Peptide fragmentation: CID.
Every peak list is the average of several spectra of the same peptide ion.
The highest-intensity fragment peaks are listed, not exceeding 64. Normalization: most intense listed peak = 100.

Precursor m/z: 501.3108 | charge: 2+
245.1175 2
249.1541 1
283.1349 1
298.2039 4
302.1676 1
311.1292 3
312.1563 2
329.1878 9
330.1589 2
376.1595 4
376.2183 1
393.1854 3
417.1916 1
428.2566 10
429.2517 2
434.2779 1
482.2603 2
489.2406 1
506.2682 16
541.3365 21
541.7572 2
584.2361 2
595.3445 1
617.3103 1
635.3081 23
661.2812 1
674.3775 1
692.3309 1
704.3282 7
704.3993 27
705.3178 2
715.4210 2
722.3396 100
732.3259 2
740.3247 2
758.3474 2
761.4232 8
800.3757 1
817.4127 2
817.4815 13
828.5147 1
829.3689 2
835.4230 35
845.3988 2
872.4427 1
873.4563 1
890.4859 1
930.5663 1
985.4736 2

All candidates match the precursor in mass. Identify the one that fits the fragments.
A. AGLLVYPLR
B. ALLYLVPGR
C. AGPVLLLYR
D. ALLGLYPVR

B. Matching b and y ions: 1 for A, 7 for B, 1 for C and 4 for D.

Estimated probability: 0.99
Explained peaks: y3 +PGR (329.1878); y4 +V (428.2566); y5 +L (541.3365); y6 +Y (704.3993); y7 +L (817.4815); y8 +L (930.5663); b3 +ALL (298.2039); y3-NH3 (312.1563); internal-YLV (376.2183)